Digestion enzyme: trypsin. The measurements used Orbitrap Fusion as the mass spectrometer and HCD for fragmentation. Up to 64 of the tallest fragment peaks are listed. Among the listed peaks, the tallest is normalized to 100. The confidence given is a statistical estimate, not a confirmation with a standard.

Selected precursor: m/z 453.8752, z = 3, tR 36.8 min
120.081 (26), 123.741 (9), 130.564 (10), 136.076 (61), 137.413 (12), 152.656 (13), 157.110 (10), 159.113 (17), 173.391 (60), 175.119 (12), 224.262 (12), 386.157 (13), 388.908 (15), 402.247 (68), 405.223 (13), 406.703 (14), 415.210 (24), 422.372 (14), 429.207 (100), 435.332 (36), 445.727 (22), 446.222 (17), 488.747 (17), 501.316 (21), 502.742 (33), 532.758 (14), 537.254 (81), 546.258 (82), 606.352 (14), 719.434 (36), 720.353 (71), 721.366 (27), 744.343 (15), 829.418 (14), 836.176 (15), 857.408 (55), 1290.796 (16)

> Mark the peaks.
429.207 [b6++] | 546.258 [b8++] | 537.254 [b8-H2O++] | 720.353 [b5] | 136.076 [imm Y] | 857.408 [b6] | 502.742 [b7++] | 120.081 [imm F] | 829.418 [a6] | 405.223 [b3]

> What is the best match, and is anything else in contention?
* RTFWEHFSYS (confident)

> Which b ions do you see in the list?
b3, b5, b6, b7 and b8.

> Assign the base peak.
m/z 429.207 is assigned as b6++, that is, the first 6 residues (RTFWEH), charge 2+.

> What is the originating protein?
Cytochrome c oxidase subunit 1 (ctaD2, A0A0D8FS82), residues 110 to 119.